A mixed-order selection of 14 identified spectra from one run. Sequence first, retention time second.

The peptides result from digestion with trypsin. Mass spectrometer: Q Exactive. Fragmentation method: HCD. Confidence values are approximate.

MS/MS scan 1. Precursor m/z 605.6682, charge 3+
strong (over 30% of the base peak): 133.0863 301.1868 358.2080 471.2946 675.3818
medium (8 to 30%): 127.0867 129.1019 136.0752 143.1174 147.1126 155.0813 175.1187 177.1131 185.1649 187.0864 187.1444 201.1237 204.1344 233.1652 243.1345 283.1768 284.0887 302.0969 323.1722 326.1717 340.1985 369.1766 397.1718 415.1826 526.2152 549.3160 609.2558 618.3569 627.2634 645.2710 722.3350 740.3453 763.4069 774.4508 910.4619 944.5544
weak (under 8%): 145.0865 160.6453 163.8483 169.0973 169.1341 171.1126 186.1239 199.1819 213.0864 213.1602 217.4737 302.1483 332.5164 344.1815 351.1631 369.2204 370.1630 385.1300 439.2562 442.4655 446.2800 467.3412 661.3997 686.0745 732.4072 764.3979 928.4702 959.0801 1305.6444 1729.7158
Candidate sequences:
1. EGDIETLLGLVGFLGPGK (confident, 99%)
Fragment matches:
internal-GP-CO: 127.0867
y1-H2O: 129.1019
internal-LG-CO: 143.1174
y1: 147.1126
internal-GP: 155.0813
internal-LG: 171.1126
internal-LV-CO: 185.1649
y2-H2O: 186.1239
y2: 204.1344
internal-LV: 213.1602
internal-IE: 243.1345
y3-H2O: 283.1768
b3-H2O: 284.0887
y3: 301.1868
b3: 302.0969
internal-IET-H2O: 326.1717
y4-H2O: 340.1985
internal-IET: 344.1815
y4: 358.2080
b4-H2O: 397.1718
b4: 415.1826
y5: 471.2946
b5-H2O: 526.2152
y6: 618.3569
b6-H2O: 627.2634
b6: 645.2710
y7: 675.3818
b7-H2O: 740.3453
y8: 774.4508
b9: 928.4702
y10: 944.5544
Elution time: 27.2 minutes

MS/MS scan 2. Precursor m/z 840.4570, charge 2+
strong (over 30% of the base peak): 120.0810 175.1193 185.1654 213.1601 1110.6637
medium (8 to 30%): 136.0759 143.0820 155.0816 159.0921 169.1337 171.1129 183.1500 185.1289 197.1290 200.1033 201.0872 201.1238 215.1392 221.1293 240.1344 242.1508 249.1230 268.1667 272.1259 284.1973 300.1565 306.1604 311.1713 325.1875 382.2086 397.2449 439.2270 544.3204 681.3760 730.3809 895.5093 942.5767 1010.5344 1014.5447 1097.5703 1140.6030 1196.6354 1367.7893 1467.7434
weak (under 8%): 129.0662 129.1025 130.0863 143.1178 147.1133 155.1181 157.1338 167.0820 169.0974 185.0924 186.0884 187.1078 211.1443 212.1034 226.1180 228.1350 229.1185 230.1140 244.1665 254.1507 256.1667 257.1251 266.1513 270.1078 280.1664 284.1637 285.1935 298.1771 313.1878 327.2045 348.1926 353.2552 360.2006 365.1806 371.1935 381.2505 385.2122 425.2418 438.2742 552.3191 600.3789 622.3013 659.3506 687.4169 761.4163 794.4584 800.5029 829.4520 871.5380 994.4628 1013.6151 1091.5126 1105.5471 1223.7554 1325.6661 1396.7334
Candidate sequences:
1. VLAAEVSDTLYLVMR (confident, 99%)
Fragment matches:
Imm-Y: 136.0759
y1: 175.1193
a2: 185.1654
b2: 213.1601
internal-LAA: 256.1667
internal-AAE: 272.1259
b3: 284.1973
internal-AEV: 300.1565
y2: 306.1604
internal-AAEV: 371.1935
y5: 681.3760
y6: 794.4584
y7: 895.5093
y8: 1010.5344
y9: 1097.5703
y10: 1196.6354
y13: 1467.7434
Elution time: 25.2 minutes

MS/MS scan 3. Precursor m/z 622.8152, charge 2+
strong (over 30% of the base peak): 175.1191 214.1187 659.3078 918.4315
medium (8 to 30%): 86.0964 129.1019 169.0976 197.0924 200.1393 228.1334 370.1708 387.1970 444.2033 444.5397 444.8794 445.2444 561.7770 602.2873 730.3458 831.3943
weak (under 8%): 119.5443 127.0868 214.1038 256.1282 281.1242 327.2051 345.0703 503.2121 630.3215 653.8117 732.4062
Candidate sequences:
1. VNISTAGGSAPDR (confident, 99%)
Fragment matches:
Imm-L/I: 86.0964
internal-AP: 169.0976
y1: 175.1191
b2-NH3: 197.0924
internal-NI-CO: 200.1393
b2: 214.1187
internal-NI: 228.1334
internal-SAP: 256.1282
b3: 327.2051
y3-NH3: 370.1708
y3: 387.1970
y6: 602.2873
y7: 659.3078
y8: 730.3458
y9: 831.3943
y10: 918.4315
Elution time: 10.7 minutes

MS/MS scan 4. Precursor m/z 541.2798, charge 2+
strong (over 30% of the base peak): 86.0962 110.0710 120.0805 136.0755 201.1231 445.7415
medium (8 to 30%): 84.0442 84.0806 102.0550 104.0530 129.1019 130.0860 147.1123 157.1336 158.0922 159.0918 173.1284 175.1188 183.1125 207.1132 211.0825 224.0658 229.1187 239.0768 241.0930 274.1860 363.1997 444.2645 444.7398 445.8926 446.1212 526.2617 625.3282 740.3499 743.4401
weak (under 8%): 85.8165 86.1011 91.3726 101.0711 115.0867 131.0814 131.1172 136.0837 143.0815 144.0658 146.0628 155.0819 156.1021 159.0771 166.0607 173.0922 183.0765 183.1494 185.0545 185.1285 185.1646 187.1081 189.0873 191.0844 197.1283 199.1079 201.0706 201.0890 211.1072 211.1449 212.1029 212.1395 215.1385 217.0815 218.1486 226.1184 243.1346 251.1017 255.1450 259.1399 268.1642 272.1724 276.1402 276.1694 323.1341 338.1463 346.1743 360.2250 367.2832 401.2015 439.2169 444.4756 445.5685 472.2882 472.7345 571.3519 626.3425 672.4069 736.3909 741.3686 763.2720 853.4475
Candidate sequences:
1. EVLDVYSTR (confident, 99%)
Fragment matches:
Imm-E-H2O: 84.0442
Imm-L/I: 86.0962
a1: 102.0550
Imm-Y: 136.0755
y1-NH3: 158.0922
y1: 175.1188
a2: 201.1231
b2-H2O: 211.1072
b2: 229.1187
y2-NH3: 259.1399
y2: 276.1694
y3-NH3: 346.1743
y3: 363.1997
b4-H2O: 439.2169
y4: 526.2617
y5: 625.3282
y6: 740.3499
y7: 853.4475
Elution time: 14.2 minutes

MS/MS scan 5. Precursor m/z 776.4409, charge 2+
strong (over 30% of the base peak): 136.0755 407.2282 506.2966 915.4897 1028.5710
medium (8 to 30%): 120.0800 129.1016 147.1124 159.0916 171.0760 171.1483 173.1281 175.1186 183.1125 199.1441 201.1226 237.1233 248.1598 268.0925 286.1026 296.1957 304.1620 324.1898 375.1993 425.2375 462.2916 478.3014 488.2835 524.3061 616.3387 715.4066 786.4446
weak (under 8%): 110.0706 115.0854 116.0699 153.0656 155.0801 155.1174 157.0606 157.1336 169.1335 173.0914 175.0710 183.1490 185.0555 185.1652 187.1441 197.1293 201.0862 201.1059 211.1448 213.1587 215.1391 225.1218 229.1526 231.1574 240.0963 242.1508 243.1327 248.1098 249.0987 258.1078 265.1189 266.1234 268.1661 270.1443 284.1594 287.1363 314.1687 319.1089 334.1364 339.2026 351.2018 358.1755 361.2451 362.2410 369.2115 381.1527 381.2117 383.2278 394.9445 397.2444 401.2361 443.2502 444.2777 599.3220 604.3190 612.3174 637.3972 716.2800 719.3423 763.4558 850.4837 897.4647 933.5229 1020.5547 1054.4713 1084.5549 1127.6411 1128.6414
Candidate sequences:
1. (-17.03)-QLVTVLEAVQLAER (confident, 99%)
Fragment matches:
internal-EA-CO: 173.0914
internal-VT-CO: 173.1281
y1: 175.1186
internal-VT-H2O: 183.1125
internal-LV-CO: 185.1652
a2: 197.1293
internal-EA: 201.0862
internal-VT: 201.1226
internal-LV: 213.1587
internal-LE-CO: 215.1391
b2: 225.1218
internal-QL: 242.1508
internal-LE: 243.1327
y2-NH3: 287.1363
a3: 296.1957
y2: 304.1620
internal-LEA: 314.1687
b3: 324.1898
y3-NH3: 358.1755
y3: 375.1993
a4: 397.2444
b4-H2O: 407.2282
b4: 425.2375
internal-TVLE: 443.2502
y4: 488.2835
b5-H2O: 506.2966
b5: 524.3061
y5-NH3: 599.3220
y5: 616.3387
b6: 637.3972
y6: 715.4066
y7: 786.4446
y8-H2O: 897.4647
y8: 915.4897
y9: 1028.5710
y10: 1127.6411
y10 M+1: 1128.6414
Probable second peptide in the scan: DSTYSM(+15.99)SSTLTLTK [z=2] - y1 147.1124, y2 248.1598, y3 361.2451, y4 462.2916, y7 763.4558, y8 850.4837, y10 1084.5549
Elution time: 27.4 minutes

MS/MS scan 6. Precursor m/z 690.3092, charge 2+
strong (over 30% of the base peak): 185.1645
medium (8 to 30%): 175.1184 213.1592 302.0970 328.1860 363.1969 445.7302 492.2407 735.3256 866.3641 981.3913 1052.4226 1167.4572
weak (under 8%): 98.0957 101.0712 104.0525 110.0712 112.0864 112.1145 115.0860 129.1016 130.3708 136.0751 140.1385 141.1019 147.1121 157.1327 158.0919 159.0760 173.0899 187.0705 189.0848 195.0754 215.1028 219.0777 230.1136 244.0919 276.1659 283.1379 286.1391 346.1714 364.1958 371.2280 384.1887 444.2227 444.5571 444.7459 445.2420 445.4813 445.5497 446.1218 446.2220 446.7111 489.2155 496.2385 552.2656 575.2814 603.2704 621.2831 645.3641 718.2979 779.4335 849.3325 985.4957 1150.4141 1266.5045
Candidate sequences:
1. LVDADMNEESTR (confident, 99%)
Fragment matches:
Imm-M: 104.0525
Imm-R-NH3: 112.0864
y1-NH3: 158.0919
internal-DA-CO: 159.0760
y1: 175.1184
a2: 185.1645
internal-DA: 187.0705
internal-ST: 189.0848
b2: 213.1592
internal-VD: 215.1028
internal-NE: 244.0919
y2: 276.1659
internal-VDA: 286.1391
internal-DAD: 302.0970
b3: 328.1860
y3-NH3: 346.1714
y3: 363.1969
y4: 492.2407
b5-H2O: 496.2385
y5-H2O: 603.2704
y5: 621.2831
y6-NH3: 718.2979
y6: 735.3256
y7-NH3: 849.3325
y7: 866.3641
y8: 981.3913
y9: 1052.4226
y10: 1167.4572
Elution time: 11.3 minutes

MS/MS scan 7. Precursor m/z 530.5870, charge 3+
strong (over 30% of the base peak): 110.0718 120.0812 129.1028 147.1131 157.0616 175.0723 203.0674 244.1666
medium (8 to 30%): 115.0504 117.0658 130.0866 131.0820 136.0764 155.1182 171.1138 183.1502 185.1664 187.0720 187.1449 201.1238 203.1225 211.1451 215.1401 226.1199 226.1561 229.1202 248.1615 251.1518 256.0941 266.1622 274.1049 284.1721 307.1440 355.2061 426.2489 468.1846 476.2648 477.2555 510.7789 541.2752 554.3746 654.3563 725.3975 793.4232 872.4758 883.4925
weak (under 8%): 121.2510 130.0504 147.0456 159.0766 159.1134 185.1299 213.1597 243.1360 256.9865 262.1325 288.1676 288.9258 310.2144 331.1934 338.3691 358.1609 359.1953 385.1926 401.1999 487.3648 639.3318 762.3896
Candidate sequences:
1. SDASDIEFALDAAHK (confident, 99%)
Fragment matches:
Imm-H: 110.0718
Imm-F: 120.0812
y1-H2O: 129.1028
y1-NH3: 130.0866
y1: 147.1131
a2: 175.0723
b2: 203.0674
b3-H2O: 256.0941
y5-H2O^2: 262.1325
y2-H2O: 266.1622
b3: 274.1049
y2: 284.1721
y3: 355.2061
internal-DIE: 358.1609
y4: 426.2489
y5: 541.2752
y6: 654.3563
y7: 725.3975
y8: 872.4758
Elution time: 17.1 minutes

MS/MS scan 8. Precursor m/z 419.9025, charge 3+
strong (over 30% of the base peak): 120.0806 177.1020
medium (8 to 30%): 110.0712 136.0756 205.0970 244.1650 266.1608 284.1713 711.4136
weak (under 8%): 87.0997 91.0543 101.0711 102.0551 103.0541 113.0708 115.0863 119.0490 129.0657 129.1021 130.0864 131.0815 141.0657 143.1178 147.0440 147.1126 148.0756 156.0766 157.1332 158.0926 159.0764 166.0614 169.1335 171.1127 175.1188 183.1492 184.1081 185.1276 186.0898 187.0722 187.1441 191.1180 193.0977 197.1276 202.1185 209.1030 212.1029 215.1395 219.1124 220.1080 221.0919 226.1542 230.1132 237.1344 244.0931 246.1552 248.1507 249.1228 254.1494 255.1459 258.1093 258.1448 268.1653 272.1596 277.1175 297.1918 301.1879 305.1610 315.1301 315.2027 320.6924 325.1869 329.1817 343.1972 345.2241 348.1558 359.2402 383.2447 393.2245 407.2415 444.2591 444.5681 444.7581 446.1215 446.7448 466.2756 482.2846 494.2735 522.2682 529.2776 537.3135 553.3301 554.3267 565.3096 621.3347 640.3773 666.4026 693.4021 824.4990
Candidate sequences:
1. GFAGTLASGIVHK (confident, 99%)
Fragment matches:
internal-AG-CO: 101.0711
Imm-H: 110.0712
Imm-F: 120.0806
internal-AG: 129.0657
y1-H2O: 129.1021
y1-NH3: 130.0864
internal-GT-CO: 131.0815
internal-GT-H2O: 141.0657
internal-GI-CO: 143.1178
y1: 147.1126
internal-LA-CO: 157.1332
internal-GT: 159.0764
internal-GI: 171.1127
a2: 177.1020
internal-LA: 185.1276
internal-TL-CO: 187.1441
internal-FA-CO: 191.1180
internal-TL-H2O: 197.1276
b2: 205.0970
internal-AGT-H2O: 212.1029
internal-TL: 215.1395
internal-FA: 219.1124
internal-AGT: 230.1132
internal-VH: 237.1344
internal-GTL-H2O: 254.1494
internal-SGI: 258.1448
y2-H2O: 266.1608
internal-GTL: 272.1596
y2: 284.1713
y6^2: 320.6924
internal-LASG: 329.1817
internal-AGTL: 343.1972
internal-GIVH: 407.2415
b6-H2O: 529.2776
y6: 640.3773
y7-H2O: 693.4021
y7: 711.4136
y8: 824.4990
Elution time: 15.2 minutes

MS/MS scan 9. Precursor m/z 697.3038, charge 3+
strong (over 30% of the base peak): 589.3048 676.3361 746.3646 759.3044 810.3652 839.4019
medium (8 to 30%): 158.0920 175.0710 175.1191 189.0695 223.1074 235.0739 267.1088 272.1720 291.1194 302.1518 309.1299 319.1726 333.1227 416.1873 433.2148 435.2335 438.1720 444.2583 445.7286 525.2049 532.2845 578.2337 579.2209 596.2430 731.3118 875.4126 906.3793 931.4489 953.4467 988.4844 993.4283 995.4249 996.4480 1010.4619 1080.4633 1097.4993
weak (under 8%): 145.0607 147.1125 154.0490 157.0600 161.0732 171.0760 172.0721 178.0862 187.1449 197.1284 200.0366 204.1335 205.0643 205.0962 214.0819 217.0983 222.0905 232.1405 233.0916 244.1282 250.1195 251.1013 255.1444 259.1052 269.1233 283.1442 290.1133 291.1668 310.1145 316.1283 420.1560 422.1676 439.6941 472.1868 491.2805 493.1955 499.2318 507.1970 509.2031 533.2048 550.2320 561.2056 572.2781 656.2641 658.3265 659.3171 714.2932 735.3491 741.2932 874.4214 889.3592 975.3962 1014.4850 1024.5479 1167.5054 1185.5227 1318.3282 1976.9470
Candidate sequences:
1. NGHESAYFSSGNYSGVNSGR (confident, 99%)
Fragment matches:
internal-SG: 145.0607
internal-SS-H2O: 157.0600
y1-NH3: 158.0920
b2: 172.0721
internal-SS: 175.0710
y1: 175.1191
internal-YS-CO: 223.1074
y2: 232.1405
internal-YS-H2O: 233.0916
internal-SGV: 244.1282
internal-YS: 251.1013
internal-SGN: 259.1052
internal-HE: 267.1088
b6-NH3^2: 290.1133
b3-H2O: 291.1194
b3: 309.1299
y3: 319.1726
y4-NH3: 416.1873
internal-SGNY: 422.1676
y4: 433.2148
b4: 438.1720
b5-H2O: 507.1970
b5: 525.2049
y5: 532.2845
y6-NH3: 572.2781
b6-H2O: 578.2337
b6-NH3: 579.2209
y6: 589.3048
b6: 596.2430
y7-H2O: 658.3265
y7-NH3: 659.3171
y7: 676.3361
a7: 731.3118
b7-H2O: 741.2932
b7: 759.3044
y8: 839.4019
b8: 906.3793
y9: 953.4467
b9-H2O: 975.3962
y10-NH3: 993.4283
y10: 1010.4619
y11-NH3: 1080.4633
y11: 1097.4993
y12-NH3: 1167.5054
Elution time: 11.9 minutes

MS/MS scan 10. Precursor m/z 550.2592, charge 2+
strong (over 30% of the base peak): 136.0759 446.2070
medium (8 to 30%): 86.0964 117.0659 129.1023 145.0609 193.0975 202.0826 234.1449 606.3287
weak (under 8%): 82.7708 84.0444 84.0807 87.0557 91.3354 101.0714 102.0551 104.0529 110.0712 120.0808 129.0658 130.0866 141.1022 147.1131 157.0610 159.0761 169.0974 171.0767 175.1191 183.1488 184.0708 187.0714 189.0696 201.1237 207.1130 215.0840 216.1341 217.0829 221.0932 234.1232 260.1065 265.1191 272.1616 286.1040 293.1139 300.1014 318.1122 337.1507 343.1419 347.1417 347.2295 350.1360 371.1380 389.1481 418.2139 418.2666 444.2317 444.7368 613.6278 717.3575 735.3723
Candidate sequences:
1. SGGYEGMALSK (confident, 99%)
Fragment matches:
Imm-E-H2O: 84.0444
Imm-K-NH3: 84.0807
Imm-L/I: 86.0964
Imm-E: 102.0551
Imm-M: 104.0529
a2: 117.0659
y1-H2O: 129.1023
y1-NH3: 130.0866
Imm-Y: 136.0759
b2: 145.0609
y1: 147.1131
internal-EG-CO: 159.0761
b3-H2O: 184.0708
internal-EG: 187.0714
internal-GM: 189.0696
internal-GY-CO: 193.0975
internal-LS: 201.1237
b3: 202.0826
y2-H2O: 216.1341
internal-GY: 221.0932
y2: 234.1449
internal-GMA: 260.1065
internal-YE-CO: 265.1191
internal-ALS: 272.1616
internal-YE: 293.1139
internal-EGM-H2O: 300.1014
internal-EGM: 318.1122
y3: 347.2295
internal-GYE: 350.1360
internal-EGMA: 389.1481
y4: 418.2666
y6: 606.3287
y7-H2O: 717.3575
y7: 735.3723
Elution time: 12.4 minutes

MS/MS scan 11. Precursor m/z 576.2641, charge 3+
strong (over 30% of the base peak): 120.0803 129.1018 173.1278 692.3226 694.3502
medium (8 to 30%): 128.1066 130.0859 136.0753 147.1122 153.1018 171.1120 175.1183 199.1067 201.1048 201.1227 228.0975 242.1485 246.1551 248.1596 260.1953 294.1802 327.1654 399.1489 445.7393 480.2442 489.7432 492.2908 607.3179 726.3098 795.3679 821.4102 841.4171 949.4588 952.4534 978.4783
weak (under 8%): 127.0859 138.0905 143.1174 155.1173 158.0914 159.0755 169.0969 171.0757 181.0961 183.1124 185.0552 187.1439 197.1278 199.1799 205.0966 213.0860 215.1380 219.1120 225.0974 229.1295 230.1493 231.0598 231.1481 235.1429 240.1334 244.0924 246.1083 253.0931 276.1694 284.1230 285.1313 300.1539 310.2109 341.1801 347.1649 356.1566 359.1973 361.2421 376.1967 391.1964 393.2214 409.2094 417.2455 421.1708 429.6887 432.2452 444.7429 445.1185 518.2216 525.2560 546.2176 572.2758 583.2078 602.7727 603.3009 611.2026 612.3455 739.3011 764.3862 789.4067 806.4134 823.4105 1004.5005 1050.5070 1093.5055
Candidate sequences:
1. FKDDQDHFSDVFAR (confident, 99%)
Fragment matches:
Imm-F: 120.0803
y1-NH3: 158.0914
y1: 175.1183
y2-NH3: 229.1295
y2: 246.1551
b2: 276.1694
y3-NH3: 376.1967
b3: 391.1964
y3: 393.2214
y8^2: 489.7432
y4: 492.2908
y10-NH3^2: 602.7727
y5: 607.3179
y6: 694.3502
y12^2: 726.3098
y7-H2O: 823.4105
y7: 841.4171
y8: 978.4783
y9: 1093.5055
Elution time: 14.1 minutes

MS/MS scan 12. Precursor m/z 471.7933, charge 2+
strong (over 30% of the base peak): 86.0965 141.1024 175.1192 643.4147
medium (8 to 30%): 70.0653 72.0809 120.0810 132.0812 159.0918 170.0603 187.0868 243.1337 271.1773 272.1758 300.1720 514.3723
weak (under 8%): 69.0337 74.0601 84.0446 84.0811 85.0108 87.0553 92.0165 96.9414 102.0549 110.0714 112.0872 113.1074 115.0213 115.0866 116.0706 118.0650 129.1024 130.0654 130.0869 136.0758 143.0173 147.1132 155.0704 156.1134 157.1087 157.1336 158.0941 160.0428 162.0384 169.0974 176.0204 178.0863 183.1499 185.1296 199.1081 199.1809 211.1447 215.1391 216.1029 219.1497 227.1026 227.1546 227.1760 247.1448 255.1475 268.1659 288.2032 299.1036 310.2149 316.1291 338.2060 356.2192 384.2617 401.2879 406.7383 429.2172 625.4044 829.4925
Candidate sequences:
1. IWELLLR (confident, 99%)
Fragment matches:
Imm-E-H2O: 84.0446
Imm-L/I: 86.0965
Imm-E: 102.0549
Imm-R-NH3: 112.0872
y1-H2O: 157.1087
y1-NH3: 158.0941
Imm-W: 159.0918
y1: 175.1192
internal-LL-CO: 199.1809
internal-EL-CO: 215.1391
internal-LL: 227.1760
internal-EL: 243.1337
y2-NH3: 271.1773
a2: 272.1758
y2: 288.2032
b2: 300.1720
internal-WE: 316.1291
internal-ELL-H2O: 338.2060
internal-ELL: 356.2192
y3-NH3: 384.2617
y3: 401.2879
y6-NH3^2: 406.7383
b3: 429.2172
y4: 514.3723
y5-H2O: 625.4044
y5: 643.4147
y6: 829.4925
Elution time: 23.4 minutes

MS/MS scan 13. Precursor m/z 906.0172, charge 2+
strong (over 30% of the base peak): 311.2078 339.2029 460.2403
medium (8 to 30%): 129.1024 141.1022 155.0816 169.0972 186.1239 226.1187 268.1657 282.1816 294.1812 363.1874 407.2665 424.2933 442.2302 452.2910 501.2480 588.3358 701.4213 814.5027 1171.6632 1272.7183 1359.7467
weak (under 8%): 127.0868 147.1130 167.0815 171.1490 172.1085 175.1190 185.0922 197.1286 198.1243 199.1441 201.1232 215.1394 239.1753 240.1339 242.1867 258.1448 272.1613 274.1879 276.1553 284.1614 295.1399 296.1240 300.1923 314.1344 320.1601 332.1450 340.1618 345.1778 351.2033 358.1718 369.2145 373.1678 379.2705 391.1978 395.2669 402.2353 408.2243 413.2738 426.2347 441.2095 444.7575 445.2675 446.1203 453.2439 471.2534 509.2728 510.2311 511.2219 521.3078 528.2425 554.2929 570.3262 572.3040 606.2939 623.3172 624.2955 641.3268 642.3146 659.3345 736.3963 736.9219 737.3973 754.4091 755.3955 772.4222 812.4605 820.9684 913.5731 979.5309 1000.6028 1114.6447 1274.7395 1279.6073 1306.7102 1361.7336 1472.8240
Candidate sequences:
1. LGPALSTGNSVILKPSEK (confident, 99%)
Fragment matches:
internal-GP-CO: 127.0868
y1-H2O: 129.1024
internal-PA-CO: 141.1022
y1: 147.1130
internal-GP: 155.0816
internal-PS-H2O: 167.0815
internal-PA: 169.0972
internal-PS: 185.0922
internal-LS: 201.1232
internal-GPA: 226.1187
internal-LK: 242.1867
y2-H2O: 258.1448
b3: 268.1657
internal-ALS: 272.1613
y2: 276.1553
internal-PAL: 282.1816
internal-PSE-H2O: 296.1240
internal-SVI: 300.1923
a4: 311.2078
internal-PSE: 314.1344
b4: 339.2029
y3-H2O: 345.1778
internal-GNSV: 358.1718
y3: 363.1874
internal-PALS: 369.2145
internal-SVIL: 413.2738
a5: 424.2933
y4-H2O: 442.2302
b5: 452.2910
y4: 460.2403
b6-H2O: 521.3078
y5-H2O: 570.3262
y5: 588.3358
y6: 701.4213
y14^2: 736.9219
y7: 814.5027
y16^2: 820.9684
y8: 913.5731
y9: 1000.6028
y10: 1114.6447
y11: 1171.6632
y12: 1272.7183
y13: 1359.7467
y14: 1472.8240
Elution time: 15.9 minutes

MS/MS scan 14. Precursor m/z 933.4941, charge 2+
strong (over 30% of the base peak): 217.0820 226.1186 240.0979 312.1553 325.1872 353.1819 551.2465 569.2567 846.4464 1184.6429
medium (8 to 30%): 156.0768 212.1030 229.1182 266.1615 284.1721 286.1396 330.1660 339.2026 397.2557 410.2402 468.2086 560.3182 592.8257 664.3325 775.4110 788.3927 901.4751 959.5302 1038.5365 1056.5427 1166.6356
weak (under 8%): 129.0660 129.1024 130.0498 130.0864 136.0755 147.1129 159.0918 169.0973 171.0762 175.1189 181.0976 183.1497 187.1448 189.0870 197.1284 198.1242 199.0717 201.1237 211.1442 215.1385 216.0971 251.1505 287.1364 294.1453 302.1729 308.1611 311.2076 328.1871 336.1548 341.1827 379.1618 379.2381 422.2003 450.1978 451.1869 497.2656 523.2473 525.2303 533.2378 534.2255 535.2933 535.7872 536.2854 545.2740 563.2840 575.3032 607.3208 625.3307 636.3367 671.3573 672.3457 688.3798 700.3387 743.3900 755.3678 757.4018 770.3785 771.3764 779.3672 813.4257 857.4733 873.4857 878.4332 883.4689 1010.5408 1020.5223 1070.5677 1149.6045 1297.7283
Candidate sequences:
1. (-17.03)-QQIDTLPQIASQYLHK (confident, 99%)
Fragment matches:
y1-H2O: 129.1024
y1-NH3: 130.0864
Imm-Y: 136.0755
y1: 147.1129
internal-LP-CO: 183.1497
internal-TL-CO: 187.1448
internal-DT-CO: 189.0870
internal-TL-H2O: 197.1284
internal-PQ-CO: 198.1242
internal-DT-H2O: 199.0717
internal-ID-CO: 201.1237
internal-LP: 211.1442
a2: 212.1030
internal-TL: 215.1385
internal-SQ: 216.0971
internal-DT: 217.0820
internal-PQ: 226.1186
internal-ID: 229.1182
b2: 240.0979
internal-LH: 251.1505
y2-H2O: 266.1615
y2: 284.1721
internal-ASQ: 287.1364
internal-IDT-H2O: 312.1553
a3: 325.1872
internal-IDT: 330.1660
b3-NH3: 336.1548
internal-LPQ: 339.2026
b3: 353.1819
internal-SQY: 379.1618
y3: 397.2557
internal-PQIA: 410.2402
b4-H2O: 450.1978
b4-NH3: 451.1869
b4: 468.2086
y9-H2O^2: 535.2933
y9-NH3^2: 535.7872
y9-NH3^2 M+1: 536.2854
b5-H2O: 551.2465
y4: 560.3182
b5: 569.2567
y10^2: 592.8257
internal-PQIASQ: 625.3307
b6-H2O: 664.3325
y5-NH3: 671.3573
y5: 688.3798
y13^2: 757.4018
y6: 775.4110
y7: 846.4464
y8: 959.5302
y9-NH3: 1070.5677
y10-H2O: 1166.6356
y10: 1184.6429
y11: 1297.7283
Elution time: 23.1 minutes